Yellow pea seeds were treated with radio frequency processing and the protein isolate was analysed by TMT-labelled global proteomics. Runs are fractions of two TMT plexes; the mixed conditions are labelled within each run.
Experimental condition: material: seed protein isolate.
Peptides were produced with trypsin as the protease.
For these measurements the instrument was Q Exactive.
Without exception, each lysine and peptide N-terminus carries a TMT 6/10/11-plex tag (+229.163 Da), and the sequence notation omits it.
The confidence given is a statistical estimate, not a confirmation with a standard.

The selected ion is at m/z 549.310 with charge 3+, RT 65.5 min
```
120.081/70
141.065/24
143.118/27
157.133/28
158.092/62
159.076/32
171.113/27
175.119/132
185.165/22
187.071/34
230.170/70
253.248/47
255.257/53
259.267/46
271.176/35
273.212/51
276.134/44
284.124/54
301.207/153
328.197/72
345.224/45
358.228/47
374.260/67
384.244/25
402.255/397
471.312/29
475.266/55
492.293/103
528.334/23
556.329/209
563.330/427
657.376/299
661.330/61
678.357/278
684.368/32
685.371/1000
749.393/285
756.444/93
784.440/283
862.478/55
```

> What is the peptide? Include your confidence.
ATPGEVLAN[Deamidated]AFGLR
Probability: 99%
Alternative assignments: none found

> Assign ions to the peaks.
120.08 is imm. F, 143.12 is internal GL-28, 158.09 is y1-17, 159.08 is internal GE-28, 171.11 is internal GL, 175.12 is y1, 187.07 is internal GE, 230.17 is cleaved tag, 271.18 is y2-17, 273.21 is a1, 276.13 is internal AFG, 284.12 is internal PGE, 301.21 is b1, 328.20 is y3-17, 345.22 is y3, 374.26 is a2, 384.24 is b2-18, 402.26 is b2, 471.31 is a3, 475.27 is y4-17, 492.29 is y4, 528.33 is a4, 556.33 is b4, 563.33 is y5, 657.38 is a5, 661.33 is y6-17, 678.36 is y6, 685.37 is b5, 749.39 is y7, 756.44 is a6, 784.44 is b6, 862.48 is y8

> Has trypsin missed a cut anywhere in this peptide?
None were missed.

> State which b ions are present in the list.
b1, b2, b4, b5 and b6.